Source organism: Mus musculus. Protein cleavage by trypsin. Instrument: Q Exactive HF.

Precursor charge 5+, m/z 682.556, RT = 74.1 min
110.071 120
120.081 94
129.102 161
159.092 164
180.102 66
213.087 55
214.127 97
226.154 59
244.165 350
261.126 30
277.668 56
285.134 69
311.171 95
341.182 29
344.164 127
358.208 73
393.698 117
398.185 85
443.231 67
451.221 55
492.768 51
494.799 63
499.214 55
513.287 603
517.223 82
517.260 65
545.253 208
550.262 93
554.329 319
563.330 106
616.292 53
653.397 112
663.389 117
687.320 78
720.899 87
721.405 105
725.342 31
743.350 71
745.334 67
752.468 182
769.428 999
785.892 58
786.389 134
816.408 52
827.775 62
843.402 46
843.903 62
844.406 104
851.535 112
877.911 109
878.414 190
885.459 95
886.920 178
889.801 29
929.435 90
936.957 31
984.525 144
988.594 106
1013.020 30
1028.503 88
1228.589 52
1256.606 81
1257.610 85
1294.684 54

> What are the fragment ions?
244.165  y2 +PK
358.208  y3 +N
554.329  y5 +PV
277.668  y5²⁺
653.397  y6 +V
752.468  y7 +V
851.535  y8 +V
988.594  y9 +H
494.799  y9²⁺
563.330  y10²⁺ +H
663.389  y12²⁺ +TV
720.899  y13²⁺ +D
769.428  y14²⁺ +P
513.287  y14³⁺
1013.020  y19²⁺
261.126  b2 +IM[Oxidation]
398.185  b3 +H
545.253  b4 +F
743.350  b6 +PT
929.435  b7 +W
1028.503  b8 +V
1256.606  b10 +DL
785.892  b13²⁺ +KGE
843.402  b14²⁺ +D
886.920  b15²⁺ +S
129.102  y1-H2O
226.154  y2-H2O
341.182  y3-NH3
725.342  b6-H2O
877.911  b15-H2O²⁺
878.414  b15-NH3²⁺
517.260  a4
213.087  internal PD
285.134  internal HF
311.171  internal PVN
550.262  internal PDTVH
687.320  internal PDTVHH
110.071  imm. H
120.081  imm. F
159.092  imm. W
721.405  y13²⁺+i
843.903  b14²⁺+i
844.406  b14²⁺+2i
1257.610  b10+i

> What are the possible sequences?
IM[Oxidation]HFPTWVDLKGEDSVPDTVHHVVVPVNPK (confidence 0.99)